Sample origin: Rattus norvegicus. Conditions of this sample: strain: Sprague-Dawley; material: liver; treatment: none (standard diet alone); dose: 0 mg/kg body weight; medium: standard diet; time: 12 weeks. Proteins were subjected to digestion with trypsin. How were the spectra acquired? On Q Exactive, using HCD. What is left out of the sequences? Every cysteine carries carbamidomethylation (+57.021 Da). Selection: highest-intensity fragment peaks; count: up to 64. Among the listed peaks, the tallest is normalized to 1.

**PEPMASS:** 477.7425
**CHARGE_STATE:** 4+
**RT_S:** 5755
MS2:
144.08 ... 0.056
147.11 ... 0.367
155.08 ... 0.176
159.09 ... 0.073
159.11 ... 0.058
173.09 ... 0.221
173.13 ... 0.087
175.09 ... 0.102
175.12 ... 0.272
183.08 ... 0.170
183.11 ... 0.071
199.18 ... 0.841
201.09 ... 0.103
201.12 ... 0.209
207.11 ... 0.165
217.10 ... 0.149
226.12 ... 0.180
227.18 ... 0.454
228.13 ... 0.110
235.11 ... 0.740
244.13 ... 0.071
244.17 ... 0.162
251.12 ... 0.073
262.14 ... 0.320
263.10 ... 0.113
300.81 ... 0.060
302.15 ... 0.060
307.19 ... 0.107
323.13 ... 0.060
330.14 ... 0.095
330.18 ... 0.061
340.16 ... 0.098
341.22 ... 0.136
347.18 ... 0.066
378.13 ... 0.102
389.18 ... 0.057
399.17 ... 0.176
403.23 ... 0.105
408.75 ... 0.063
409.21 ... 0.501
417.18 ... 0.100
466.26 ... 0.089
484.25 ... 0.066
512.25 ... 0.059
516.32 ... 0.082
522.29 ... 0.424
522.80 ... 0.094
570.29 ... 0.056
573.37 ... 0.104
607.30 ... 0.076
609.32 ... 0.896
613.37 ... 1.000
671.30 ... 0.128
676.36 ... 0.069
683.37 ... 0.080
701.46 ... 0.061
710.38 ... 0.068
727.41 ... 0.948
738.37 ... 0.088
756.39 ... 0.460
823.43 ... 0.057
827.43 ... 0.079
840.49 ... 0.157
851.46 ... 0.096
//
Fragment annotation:
147.11 y1
235.11 a2
263.10 b2
378.13 b3
408.75 y7^2
466.26 y8^2
522.80 y9^2
573.37 y5
701.46 y6
823.43 y14^2
Top candidate: DFDPQNFLDDKGQLKK, probability 0.90
PTMs: none
Monoisotopic mass: 1906.9425 Da
Intensity explained: 14%
Backbone bonds with an ion: 8 of 15
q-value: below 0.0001
Order not fixed by the main ion series: D1-F2, P4-F7, G12-K15
Probable second peptide in the scan: ILNPLLDR/2 at m/z 477.29, with y1 175.12, b2 227.18, b3 341.22, y3 403.23, y5 613.37, y6 727.41, y7 840.49